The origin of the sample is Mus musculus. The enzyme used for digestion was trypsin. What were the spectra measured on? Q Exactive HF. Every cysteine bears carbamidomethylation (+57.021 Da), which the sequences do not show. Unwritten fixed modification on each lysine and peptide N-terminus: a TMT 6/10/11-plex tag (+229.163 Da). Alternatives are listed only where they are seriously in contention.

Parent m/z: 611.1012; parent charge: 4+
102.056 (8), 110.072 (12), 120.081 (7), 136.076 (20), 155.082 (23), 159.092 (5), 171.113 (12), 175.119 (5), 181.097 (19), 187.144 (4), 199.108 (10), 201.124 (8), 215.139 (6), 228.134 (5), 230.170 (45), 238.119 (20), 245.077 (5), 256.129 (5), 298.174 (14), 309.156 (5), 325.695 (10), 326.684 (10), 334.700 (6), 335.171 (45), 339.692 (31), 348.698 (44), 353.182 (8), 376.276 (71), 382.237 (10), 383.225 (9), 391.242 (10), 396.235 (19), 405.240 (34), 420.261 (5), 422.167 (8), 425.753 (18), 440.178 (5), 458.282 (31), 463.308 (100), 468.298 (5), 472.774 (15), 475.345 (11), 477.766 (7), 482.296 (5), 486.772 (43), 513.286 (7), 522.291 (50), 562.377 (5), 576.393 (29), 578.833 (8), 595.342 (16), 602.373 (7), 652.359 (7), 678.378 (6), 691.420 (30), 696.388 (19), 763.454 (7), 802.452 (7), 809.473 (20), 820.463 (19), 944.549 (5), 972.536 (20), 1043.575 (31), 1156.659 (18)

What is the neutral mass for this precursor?
2440.376 Da, found by subtracting 1.00728 from the m/z and multiplying the difference by 4.

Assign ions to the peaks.
102.056 E immonium | 110.072 H immonium | 136.076 Y immonium | 155.082 int PG | 171.113 int PT-CO | 181.097 int PT-H2O | 187.144 int TL-CO | 199.108 int PT | 201.124 int LS | 215.139 int TL | 230.170 tag ion | 238.119 int GPT-H2O | 245.077 int ED | 256.129 int GPT | 298.174 b3++ | 339.692 b4-H2O++ | 348.698 b4++ | 353.182 int PGPT | 376.276 y1+ | 396.235 b5-H2O++ | 405.240 b5++ | 458.282 b2+ | 463.308 y2+ | 477.766 b6-H2O++ | 486.772 b6++ | 513.286 b7-H2O++ | 522.291 b7++ | 576.393 y3+ | 578.833 b8++ | 595.342 b3+ | 678.378 b4-H2O+ | 691.420 y4+ | 696.388 b4+ | 802.452 y5-H2O+ | 809.473 b5+ | 820.463 y5+ | 972.536 b6+ | 1043.575 b7+ | 1156.659 b8+

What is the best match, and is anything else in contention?
LDHTLYALPGPTIEDLSK (almost certain)

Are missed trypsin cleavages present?
Missed sites: 0.

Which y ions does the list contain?
y1, y2, y3, y4 and y5.